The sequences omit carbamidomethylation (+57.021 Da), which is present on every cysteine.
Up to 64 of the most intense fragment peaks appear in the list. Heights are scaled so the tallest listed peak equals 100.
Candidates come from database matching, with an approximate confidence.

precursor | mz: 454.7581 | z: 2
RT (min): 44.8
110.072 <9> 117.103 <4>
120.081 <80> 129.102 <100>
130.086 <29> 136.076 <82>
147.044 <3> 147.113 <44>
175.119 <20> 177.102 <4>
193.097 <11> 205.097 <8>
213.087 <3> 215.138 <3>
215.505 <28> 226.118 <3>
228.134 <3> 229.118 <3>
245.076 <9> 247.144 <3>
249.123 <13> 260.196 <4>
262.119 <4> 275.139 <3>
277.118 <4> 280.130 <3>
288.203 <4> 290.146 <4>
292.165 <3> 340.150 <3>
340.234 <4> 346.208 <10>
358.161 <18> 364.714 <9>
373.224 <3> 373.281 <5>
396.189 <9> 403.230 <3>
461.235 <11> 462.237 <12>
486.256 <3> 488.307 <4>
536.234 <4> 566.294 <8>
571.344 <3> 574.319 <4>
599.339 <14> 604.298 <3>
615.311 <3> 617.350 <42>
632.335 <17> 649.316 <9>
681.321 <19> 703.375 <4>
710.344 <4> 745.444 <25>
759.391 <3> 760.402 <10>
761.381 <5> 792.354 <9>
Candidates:
1. KYEDIIK, uncertain
2. YKEDIIK, uncertain
3. KYDEILK, outside chance
Precursor neutral mass: 907.502 Da
Ions assigned (best match): y1-H2O 129.102; y1-NH3 130.086; Y immonium 136.076; y1 147.113; y2 260.196; b2-NH3 275.139; b2 292.165; int. EDI-H2O 340.150; int. EDI 358.161; y3 373.281; y4 488.307; b4 536.234; y5-H2O 599.339; y5 617.350; b5 649.316
Further peaks fit a co-eluting peptide: FGGAIDGAAK/2 at m/z 453.74, with b2 205.097; b3 262.119; y4 346.208; y5 461.235; y6 574.319

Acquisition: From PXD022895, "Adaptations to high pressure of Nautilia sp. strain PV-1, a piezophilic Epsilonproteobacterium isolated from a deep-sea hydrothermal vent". Species: Nautilia sp. PV-1. The study examines how hydrostatic pressure affects protein expression in a piezophilic, thermophilic, chemolithoautotrophic deep-sea vent bacterium. Cells were grown in a high-pressure continuous culture at high pressure (20 MPa) and low pressure, and in low-pressure batch culture, and compared by label-free spectral-counting proteomics with two biological and two technical replicates. Sample details: strain: PV-1; material: cells; genome: NZ_CP026530. The proteins underwent trypsin digestion. MS/MS acquired on Q Exactive HF.